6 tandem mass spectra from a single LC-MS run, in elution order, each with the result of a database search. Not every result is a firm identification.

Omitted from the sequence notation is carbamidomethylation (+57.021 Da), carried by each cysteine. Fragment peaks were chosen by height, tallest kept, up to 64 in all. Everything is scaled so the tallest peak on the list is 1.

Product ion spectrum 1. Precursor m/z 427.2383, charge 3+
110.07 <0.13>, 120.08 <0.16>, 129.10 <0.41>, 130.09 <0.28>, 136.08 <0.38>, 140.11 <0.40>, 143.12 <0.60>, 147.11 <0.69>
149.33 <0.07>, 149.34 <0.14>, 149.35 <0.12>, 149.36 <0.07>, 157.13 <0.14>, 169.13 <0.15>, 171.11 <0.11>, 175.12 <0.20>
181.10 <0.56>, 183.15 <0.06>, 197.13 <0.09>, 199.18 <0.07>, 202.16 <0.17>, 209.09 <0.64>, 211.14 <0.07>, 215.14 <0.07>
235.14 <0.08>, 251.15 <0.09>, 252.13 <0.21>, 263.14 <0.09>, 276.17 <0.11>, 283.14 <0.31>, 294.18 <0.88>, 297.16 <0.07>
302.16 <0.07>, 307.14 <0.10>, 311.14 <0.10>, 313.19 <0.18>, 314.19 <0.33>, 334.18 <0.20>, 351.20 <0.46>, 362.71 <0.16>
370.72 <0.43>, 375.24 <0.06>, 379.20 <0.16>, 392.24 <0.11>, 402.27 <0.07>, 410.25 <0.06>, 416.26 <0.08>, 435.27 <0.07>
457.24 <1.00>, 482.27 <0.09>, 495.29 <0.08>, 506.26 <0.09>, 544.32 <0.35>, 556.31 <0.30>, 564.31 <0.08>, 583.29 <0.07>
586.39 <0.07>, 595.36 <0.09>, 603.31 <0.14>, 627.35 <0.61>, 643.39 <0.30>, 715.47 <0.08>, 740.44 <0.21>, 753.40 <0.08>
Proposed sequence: LHK[Propionyl]EIPETTR [40%]
Fragment assignments:
110.07 <0.13> [H immonium], 120.08 <0.16> [n/a], 129.10 <0.41> [n/a], 130.09 <0.28> [n/a], 136.08 <0.38> [n/a], 140.11 <0.40> [n/a], 143.12 <0.60> [n/a], 147.11 <0.69> [n/a]
149.33 <0.07> [n/a], 149.34 <0.14> [n/a], 149.35 <0.12> [n/a], 149.36 <0.07> [n/a], 157.13 <0.14> [n/a], 169.13 <0.15> [n/a], 171.11 <0.11> [n/a], 175.12 <0.20> [y1]
181.10 <0.56> [n/a], 183.15 <0.06> [n/a], 197.13 <0.09> [n/a], 199.18 <0.07> [n/a], 202.16 <0.17> [n/a], 209.09 <0.64> [n/a], 211.14 <0.07> [n/a], 215.14 <0.07> [n/a]
235.14 <0.08> [n/a], 251.15 <0.09> [b2], 252.13 <0.21> [n/a], 263.14 <0.09> [n/a], 276.17 <0.11> [y2], 283.14 <0.31> [n/a], 294.18 <0.88> [n/a], 297.16 <0.07> [n/a]
302.16 <0.07> [y5++], 307.14 <0.10> [n/a], 311.14 <0.10> [n/a], 313.19 <0.18> [n/a], 314.19 <0.33> [n/a], 334.18 <0.20> [n/a], 351.20 <0.46> [n/a], 362.71 <0.16> [n/a]
370.72 <0.43> [n/a], 375.24 <0.06> [n/a], 379.20 <0.16> [n/a], 392.24 <0.11> [n/a], 402.27 <0.07> [n/a], 410.25 <0.06> [n/a], 416.26 <0.08> [n/a], 435.27 <0.07> [b3]
457.24 <1.00> [n/a], 482.27 <0.09> [n/a], 495.29 <0.08> [n/a], 506.26 <0.09> [y4], 544.32 <0.35> [n/a], 556.31 <0.30> [n/a], 564.31 <0.08> [b4], 583.29 <0.07> [n/a]
586.39 <0.07> [n/a], 595.36 <0.09> [n/a], 603.31 <0.14> [y5], 627.35 <0.61> [n/a], 643.39 <0.30> [n/a], 715.47 <0.08> [n/a], 740.44 <0.21> [n/a], 753.40 <0.08> [n/a]

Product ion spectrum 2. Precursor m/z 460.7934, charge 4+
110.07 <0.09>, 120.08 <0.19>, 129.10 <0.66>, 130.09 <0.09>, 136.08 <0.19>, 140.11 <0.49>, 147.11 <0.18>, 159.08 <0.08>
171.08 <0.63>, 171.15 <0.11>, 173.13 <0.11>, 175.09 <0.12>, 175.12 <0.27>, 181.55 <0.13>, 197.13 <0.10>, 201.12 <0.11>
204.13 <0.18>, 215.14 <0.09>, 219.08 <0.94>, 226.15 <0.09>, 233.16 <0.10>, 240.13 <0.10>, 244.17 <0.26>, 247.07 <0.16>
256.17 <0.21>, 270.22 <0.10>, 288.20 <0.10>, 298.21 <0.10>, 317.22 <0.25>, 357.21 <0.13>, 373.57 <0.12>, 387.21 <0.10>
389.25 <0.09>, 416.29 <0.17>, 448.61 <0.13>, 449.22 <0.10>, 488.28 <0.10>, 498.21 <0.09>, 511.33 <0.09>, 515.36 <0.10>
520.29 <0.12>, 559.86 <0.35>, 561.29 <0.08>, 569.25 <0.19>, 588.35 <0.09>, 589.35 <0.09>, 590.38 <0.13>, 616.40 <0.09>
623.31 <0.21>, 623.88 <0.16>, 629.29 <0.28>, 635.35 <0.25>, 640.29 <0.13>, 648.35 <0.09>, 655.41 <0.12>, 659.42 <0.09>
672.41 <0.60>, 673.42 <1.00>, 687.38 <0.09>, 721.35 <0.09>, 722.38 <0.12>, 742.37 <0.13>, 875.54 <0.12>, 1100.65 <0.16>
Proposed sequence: AK[Propionyl]LKPGAPLRPK[Propionyl]LNPK [85%]
Fragment assignments:
110.07 <0.09> [n/a], 120.08 <0.19> [n/a], 129.10 <0.66> [y1-H2O], 130.09 <0.09> [y1-NH3], 136.08 <0.19> [n/a], 140.11 <0.49> [n/a], 147.11 <0.18> [y1], 159.08 <0.08> [n/a]
171.08 <0.63> [n/a], 171.15 <0.11> [n/a], 173.13 <0.11> [n/a], 175.09 <0.12> [n/a], 175.12 <0.27> [n/a], 181.55 <0.13> [n/a], 197.13 <0.10> [n/a], 201.12 <0.11> [n/a]
204.13 <0.18> [n/a], 215.14 <0.09> [n/a], 219.08 <0.94> [n/a], 226.15 <0.09> [y2-H2O], 233.16 <0.10> [n/a], 240.13 <0.10> [n/a], 244.17 <0.26> [y2], 247.07 <0.16> [n/a]
256.17 <0.21> [b2], 270.22 <0.10> [n/a], 288.20 <0.10> [n/a], 298.21 <0.10> [n/a], 317.22 <0.25> [n/a], 357.21 <0.13> [n/a], 373.57 <0.12> [y9+++], 387.21 <0.10> [n/a]
389.25 <0.09> [n/a], 416.29 <0.17> [n/a], 448.61 <0.13> [y12+++], 449.22 <0.10> [n/a], 488.28 <0.10> [n/a], 498.21 <0.09> [n/a], 511.33 <0.09> [y8++], 515.36 <0.10> [n/a]
520.29 <0.12> [n/a], 559.86 <0.35> [y9++], 561.29 <0.08> [n/a], 569.25 <0.19> [n/a], 588.35 <0.09> [n/a], 589.35 <0.09> [n/a], 590.38 <0.13> [y15+++], 616.40 <0.09> [n/a]
623.31 <0.21> [n/a], 623.88 <0.16> [y11++], 629.29 <0.28> [n/a], 635.35 <0.25> [n/a], 640.29 <0.13> [n/a], 648.35 <0.09> [n/a], 655.41 <0.12> [y5], 659.42 <0.09> [n/a]
672.41 <0.60> [y12++], 673.42 <1.00> [n/a], 687.38 <0.09> [n/a], 721.35 <0.09> [n/a], 722.38 <0.12> [n/a], 742.37 <0.13> [n/a], 875.54 <0.12> [n/a], 1100.65 <0.16> [n/a]

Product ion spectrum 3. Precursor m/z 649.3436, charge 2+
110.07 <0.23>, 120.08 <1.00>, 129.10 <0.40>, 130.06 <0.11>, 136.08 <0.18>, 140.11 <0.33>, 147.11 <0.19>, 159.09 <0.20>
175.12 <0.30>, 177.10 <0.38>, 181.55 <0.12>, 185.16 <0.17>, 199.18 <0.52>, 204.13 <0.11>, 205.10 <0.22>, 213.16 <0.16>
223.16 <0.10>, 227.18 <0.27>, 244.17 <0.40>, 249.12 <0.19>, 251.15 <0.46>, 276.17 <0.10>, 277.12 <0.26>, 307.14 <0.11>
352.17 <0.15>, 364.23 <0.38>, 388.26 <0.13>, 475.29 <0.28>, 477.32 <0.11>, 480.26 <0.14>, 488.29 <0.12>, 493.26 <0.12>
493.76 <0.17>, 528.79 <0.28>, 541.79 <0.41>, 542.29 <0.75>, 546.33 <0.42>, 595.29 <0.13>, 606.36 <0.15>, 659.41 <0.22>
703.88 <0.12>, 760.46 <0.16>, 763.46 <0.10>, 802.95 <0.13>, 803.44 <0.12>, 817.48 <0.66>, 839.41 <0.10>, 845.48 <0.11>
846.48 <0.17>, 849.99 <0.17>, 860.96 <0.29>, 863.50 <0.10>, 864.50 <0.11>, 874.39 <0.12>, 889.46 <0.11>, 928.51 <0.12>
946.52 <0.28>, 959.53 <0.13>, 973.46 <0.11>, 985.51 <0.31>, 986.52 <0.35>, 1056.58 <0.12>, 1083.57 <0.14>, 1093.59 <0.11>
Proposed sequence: GFFEGTIASK[Propionyl]GK [90%]
Fragment assignments:
110.07 <0.23> [n/a], 120.08 <1.00> [F immonium], 129.10 <0.40> [y1-H2O], 130.06 <0.11> [n/a], 136.08 <0.18> [n/a], 140.11 <0.33> [n/a], 147.11 <0.19> [y1], 159.09 <0.20> [n/a]
175.12 <0.30> [n/a], 177.10 <0.38> [a2], 181.55 <0.12> [n/a], 185.16 <0.17> [n/a], 199.18 <0.52> [n/a], 204.13 <0.11> [y2], 205.10 <0.22> [b2], 213.16 <0.16> [n/a]
223.16 <0.10> [n/a], 227.18 <0.27> [n/a], 244.17 <0.40> [n/a], 249.12 <0.19> [n/a], 251.15 <0.46> [n/a], 276.17 <0.10> [n/a], 277.12 <0.26> [n/a], 307.14 <0.11> [n/a]
352.17 <0.15> [b3], 364.23 <0.38> [n/a], 388.26 <0.13> [y3], 475.29 <0.28> [y4], 477.32 <0.11> [n/a], 480.26 <0.14> [n/a], 488.29 <0.12> [n/a], 493.26 <0.12> [n/a]
493.76 <0.17> [n/a], 528.79 <0.28> [n/a], 541.79 <0.41> [n/a], 542.29 <0.75> [n/a], 546.33 <0.42> [y5], 595.29 <0.13> [n/a], 606.36 <0.15> [n/a], 659.41 <0.22> [y6]
703.88 <0.12> [n/a], 760.46 <0.16> [y7], 763.46 <0.10> [n/a], 802.95 <0.13> [n/a], 803.44 <0.12> [n/a], 817.48 <0.66> [y8], 839.41 <0.10> [n/a], 845.48 <0.11> [n/a]
846.48 <0.17> [n/a], 849.99 <0.17> [n/a], 860.96 <0.29> [n/a], 863.50 <0.10> [n/a], 864.50 <0.11> [n/a], 874.39 <0.12> [n/a], 889.46 <0.11> [n/a], 928.51 <0.12> [y9-H2O]
946.52 <0.28> [y9], 959.53 <0.13> [n/a], 973.46 <0.11> [n/a], 985.51 <0.31> [n/a], 986.52 <0.35> [n/a], 1056.58 <0.12> [n/a], 1083.57 <0.14> [n/a], 1093.59 <0.11> [y10]

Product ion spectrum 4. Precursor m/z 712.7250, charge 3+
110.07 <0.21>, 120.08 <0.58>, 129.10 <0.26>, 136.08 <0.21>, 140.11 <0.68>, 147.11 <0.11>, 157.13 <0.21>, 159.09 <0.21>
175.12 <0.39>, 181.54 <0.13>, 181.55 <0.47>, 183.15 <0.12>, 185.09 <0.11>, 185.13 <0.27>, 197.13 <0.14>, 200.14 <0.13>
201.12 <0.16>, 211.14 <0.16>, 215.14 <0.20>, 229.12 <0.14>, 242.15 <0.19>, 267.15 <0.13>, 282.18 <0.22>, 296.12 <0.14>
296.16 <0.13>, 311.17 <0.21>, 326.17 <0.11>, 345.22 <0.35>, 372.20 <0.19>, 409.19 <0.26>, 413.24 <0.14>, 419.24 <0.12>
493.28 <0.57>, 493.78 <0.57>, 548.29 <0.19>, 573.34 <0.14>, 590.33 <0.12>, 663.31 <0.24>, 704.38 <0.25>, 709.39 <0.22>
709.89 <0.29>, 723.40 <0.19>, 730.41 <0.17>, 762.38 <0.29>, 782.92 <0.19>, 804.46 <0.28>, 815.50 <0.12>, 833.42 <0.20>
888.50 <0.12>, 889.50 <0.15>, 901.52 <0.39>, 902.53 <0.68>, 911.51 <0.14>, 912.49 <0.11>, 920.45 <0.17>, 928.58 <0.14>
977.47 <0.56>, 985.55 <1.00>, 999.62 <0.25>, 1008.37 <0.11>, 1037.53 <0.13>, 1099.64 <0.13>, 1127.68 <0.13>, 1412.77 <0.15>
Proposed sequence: IAVEPVNPSELPK[Propionyl]MLDGLR selected as M+2 [90%]
Fragment assignments:
110.07 <0.21> [n/a], 120.08 <0.58> [n/a], 129.10 <0.26> [n/a], 136.08 <0.21> [n/a], 140.11 <0.68> [n/a], 147.11 <0.11> [n/a], 157.13 <0.21> [a2], 159.09 <0.21> [n/a]
175.12 <0.39> [y1], 181.54 <0.13> [n/a], 181.55 <0.47> [n/a], 183.15 <0.12> [n/a], 185.09 <0.11> [n/a], 185.13 <0.27> [b2], 197.13 <0.14> [n/a], 200.14 <0.13> [n/a]
201.12 <0.16> [n/a], 211.14 <0.16> [n/a], 215.14 <0.20> [n/a], 229.12 <0.14> [n/a], 242.15 <0.19> [n/a], 267.15 <0.13> [n/a], 282.18 <0.22> [n/a], 296.12 <0.14> [n/a]
296.16 <0.13> [n/a], 311.17 <0.21> [int. PVN], 326.17 <0.11> [int. VEP], 345.22 <0.35> [y3], 372.20 <0.19> [n/a], 409.19 <0.26> [n/a], 413.24 <0.14> [b4], 419.24 <0.12> [n/a]
493.28 <0.57> [y8++], 493.78 <0.57> [y8++ isotope], 548.29 <0.19> [n/a], 573.34 <0.14> [y5], 590.33 <0.12> [n/a], 663.31 <0.24> [n/a], 704.38 <0.25> [y6], 709.39 <0.22> [n/a]
709.89 <0.29> [n/a], 723.40 <0.19> [b7], 730.41 <0.17> [n/a], 762.38 <0.29> [n/a], 782.92 <0.19> [n/a], 804.46 <0.28> [n/a], 815.50 <0.12> [n/a], 833.42 <0.20> [n/a]
888.50 <0.12> [y7], 889.50 <0.15> [y7 isotope], 901.52 <0.39> [n/a], 902.53 <0.68> [n/a], 911.51 <0.14> [n/a], 912.49 <0.11> [n/a], 920.45 <0.17> [n/a], 928.58 <0.14> [n/a]
977.47 <0.56> [n/a], 985.55 <1.00> [y8], 999.62 <0.25> [n/a], 1008.37 <0.11> [n/a], 1037.53 <0.13> [n/a], 1099.64 <0.13> [n/a], 1127.68 <0.13> [n/a], 1412.77 <0.15> [b13-H2O]

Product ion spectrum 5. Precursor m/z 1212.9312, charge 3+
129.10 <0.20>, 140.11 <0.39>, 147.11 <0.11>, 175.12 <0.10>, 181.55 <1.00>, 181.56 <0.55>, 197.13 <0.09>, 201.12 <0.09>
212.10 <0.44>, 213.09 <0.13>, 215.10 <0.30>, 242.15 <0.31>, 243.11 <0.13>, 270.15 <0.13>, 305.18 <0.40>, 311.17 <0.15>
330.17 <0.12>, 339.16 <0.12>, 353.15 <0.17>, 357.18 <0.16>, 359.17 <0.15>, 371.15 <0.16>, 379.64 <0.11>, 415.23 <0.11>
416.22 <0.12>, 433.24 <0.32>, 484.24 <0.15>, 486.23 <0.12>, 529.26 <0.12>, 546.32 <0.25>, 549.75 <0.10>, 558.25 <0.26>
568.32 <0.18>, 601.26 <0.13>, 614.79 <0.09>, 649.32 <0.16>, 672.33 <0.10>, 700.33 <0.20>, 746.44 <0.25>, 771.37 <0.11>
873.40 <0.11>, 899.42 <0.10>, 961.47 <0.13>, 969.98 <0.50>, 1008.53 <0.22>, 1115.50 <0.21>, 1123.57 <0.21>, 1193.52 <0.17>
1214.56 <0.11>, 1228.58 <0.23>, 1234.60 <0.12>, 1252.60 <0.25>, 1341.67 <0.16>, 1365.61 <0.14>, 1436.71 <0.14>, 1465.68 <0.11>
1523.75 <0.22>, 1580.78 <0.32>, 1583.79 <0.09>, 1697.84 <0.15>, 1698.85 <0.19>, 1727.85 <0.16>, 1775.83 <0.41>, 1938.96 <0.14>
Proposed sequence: NQKDDVAQTDLLQIDPNFGSK[Propionyl]EDFDSLLQSAK selected as M+1 [90%]
Fragment assignments:
129.10 <0.20> [y1-H2O], 140.11 <0.39> [n/a], 147.11 <0.11> [y1], 175.12 <0.10> [n/a], 181.55 <1.00> [n/a], 181.56 <0.55> [n/a], 197.13 <0.09> [n/a], 201.12 <0.09> [y2-NH3]
212.10 <0.44> [int. PN], 213.09 <0.13> [int. DP], 215.10 <0.30> [int. DV], 242.15 <0.31> [int. LQ], 243.11 <0.13> [b2], 270.15 <0.13> [n/a], 305.18 <0.40> [y3], 311.17 <0.15> [n/a]
330.17 <0.12> [int. TDL], 339.16 <0.12> [n/a], 353.15 <0.17> [n/a], 357.18 <0.16> [int. QID], 359.17 <0.15> [int. PNF], 371.15 <0.16> [n/a], 379.64 <0.11> [n/a], 415.23 <0.11> [y4-H2O]
416.22 <0.12> [y4-NH3], 433.24 <0.32> [y4], 484.24 <0.15> [n/a], 486.23 <0.12> [b4], 529.26 <0.12> [n/a], 546.32 <0.25> [y5], 549.75 <0.10> [n/a], 558.25 <0.26> [b10++]
568.32 <0.18> [n/a], 601.26 <0.13> [b5], 614.79 <0.09> [b11++], 649.32 <0.16> [n/a], 672.33 <0.10> [a6], 700.33 <0.20> [b6], 746.44 <0.25> [y7], 771.37 <0.11> [b7]
873.40 <0.11> [n/a], 899.42 <0.10> [b8], 961.47 <0.13> [y17-NH3++], 969.98 <0.50> [y17++], 1008.53 <0.22> [y9], 1115.50 <0.21> [b10], 1123.57 <0.21> [y10], 1193.52 <0.17> [n/a]
1214.56 <0.11> [n/a], 1228.58 <0.23> [b11], 1234.60 <0.12> [y11-H2O], 1252.60 <0.25> [y11], 1341.67 <0.16> [b12], 1365.61 <0.14> [n/a], 1436.71 <0.14> [n/a], 1465.68 <0.11> [n/a]
1523.75 <0.22> [y13], 1580.78 <0.32> [y14], 1583.79 <0.09> [n/a], 1697.84 <0.15> [b15], 1698.85 <0.19> [b15 isotope], 1727.85 <0.16> [y15], 1775.83 <0.41> [n/a], 1938.96 <0.14> [y17]

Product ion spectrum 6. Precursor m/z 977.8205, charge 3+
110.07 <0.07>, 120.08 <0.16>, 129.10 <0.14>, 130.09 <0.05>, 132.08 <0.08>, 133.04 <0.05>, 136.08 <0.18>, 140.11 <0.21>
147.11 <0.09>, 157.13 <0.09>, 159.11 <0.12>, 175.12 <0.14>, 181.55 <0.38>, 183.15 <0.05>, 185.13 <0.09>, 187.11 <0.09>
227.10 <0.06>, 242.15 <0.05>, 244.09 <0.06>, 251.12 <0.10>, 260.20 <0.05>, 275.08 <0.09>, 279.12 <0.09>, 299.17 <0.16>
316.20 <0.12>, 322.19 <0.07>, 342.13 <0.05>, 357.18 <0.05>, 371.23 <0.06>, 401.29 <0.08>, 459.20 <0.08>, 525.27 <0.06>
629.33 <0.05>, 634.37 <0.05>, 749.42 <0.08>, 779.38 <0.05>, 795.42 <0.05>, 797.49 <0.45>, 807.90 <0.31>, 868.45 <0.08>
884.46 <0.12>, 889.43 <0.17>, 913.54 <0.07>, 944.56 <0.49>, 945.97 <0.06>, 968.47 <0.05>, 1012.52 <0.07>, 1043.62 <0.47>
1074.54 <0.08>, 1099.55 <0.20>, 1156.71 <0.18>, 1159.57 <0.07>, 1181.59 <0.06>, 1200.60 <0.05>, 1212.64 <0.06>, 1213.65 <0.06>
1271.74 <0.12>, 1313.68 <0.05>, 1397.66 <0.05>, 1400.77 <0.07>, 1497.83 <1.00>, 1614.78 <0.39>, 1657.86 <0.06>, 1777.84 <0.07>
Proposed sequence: MFLGDNAHLSIINEYLSQSYQK[Propionyl]FR selected as M+1 [35%]
Fragment assignments:
110.07 <0.07> [H immonium], 120.08 <0.16> [F immonium], 129.10 <0.14> [n/a], 130.09 <0.05> [n/a], 132.08 <0.08> [n/a], 133.04 <0.05> [n/a], 136.08 <0.18> [Y immonium], 140.11 <0.21> [n/a]
147.11 <0.09> [n/a], 157.13 <0.09> [n/a], 159.11 <0.12> [n/a], 175.12 <0.14> [y1], 181.55 <0.38> [n/a], 183.15 <0.05> [n/a], 185.13 <0.09> [n/a], 187.11 <0.09> [n/a]
227.10 <0.06> [n/a], 242.15 <0.05> [n/a], 244.09 <0.06> [n/a], 251.12 <0.10> [a2], 260.20 <0.05> [n/a], 275.08 <0.09> [n/a], 279.12 <0.09> [b2], 299.17 <0.16> [n/a]
316.20 <0.12> [n/a], 322.19 <0.07> [y2], 342.13 <0.05> [n/a], 357.18 <0.05> [n/a], 371.23 <0.06> [n/a], 401.29 <0.08> [n/a], 459.20 <0.08> [n/a], 525.27 <0.06> [n/a]
629.33 <0.05> [n/a], 634.37 <0.05> [y4], 749.42 <0.08> [n/a], 779.38 <0.05> [n/a], 795.42 <0.05> [n/a], 797.49 <0.45> [n/a], 807.90 <0.31> [n/a], 868.45 <0.08> [n/a]
884.46 <0.12> [y6], 889.43 <0.17> [n/a], 913.54 <0.07> [n/a], 944.56 <0.49> [n/a], 945.97 <0.06> [n/a], 968.47 <0.05> [n/a], 1012.52 <0.07> [y7], 1043.62 <0.47> [n/a]
1074.54 <0.08> [n/a], 1099.55 <0.20> [y8], 1156.71 <0.18> [n/a], 1159.57 <0.07> [n/a], 1181.59 <0.06> [b11-H2O], 1200.60 <0.05> [n/a], 1212.64 <0.06> [y9], 1213.65 <0.06> [y9 isotope]
1271.74 <0.12> [n/a], 1313.68 <0.05> [n/a], 1397.66 <0.05> [n/a], 1400.77 <0.07> [n/a], 1497.83 <1.00> [n/a], 1614.78 <0.39> [n/a], 1657.86 <0.06> [n/a], 1777.84 <0.07> [n/a]

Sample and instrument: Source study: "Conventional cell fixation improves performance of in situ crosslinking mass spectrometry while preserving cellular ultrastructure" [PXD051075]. The study's record names Escherichia coli and Homo sapiens. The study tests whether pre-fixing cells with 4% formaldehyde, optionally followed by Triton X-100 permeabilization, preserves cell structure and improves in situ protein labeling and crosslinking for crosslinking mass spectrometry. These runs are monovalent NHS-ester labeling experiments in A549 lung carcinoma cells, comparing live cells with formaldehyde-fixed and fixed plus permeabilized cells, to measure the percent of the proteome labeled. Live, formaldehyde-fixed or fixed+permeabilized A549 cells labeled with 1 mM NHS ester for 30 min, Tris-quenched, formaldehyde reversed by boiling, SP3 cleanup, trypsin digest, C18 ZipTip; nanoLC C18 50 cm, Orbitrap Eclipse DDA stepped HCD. Sample conditions: strain: A549; material: cells; treatment: 4% formaldehyde fixation; dose: 1 mM labeling reagent; time: 30 min labeling; medium: Ham's F-12K with 10% FBS. Proteins were proteolysed with trypsin. Spectra were recorded on Orbitrap Eclipse using HCD fragmentation.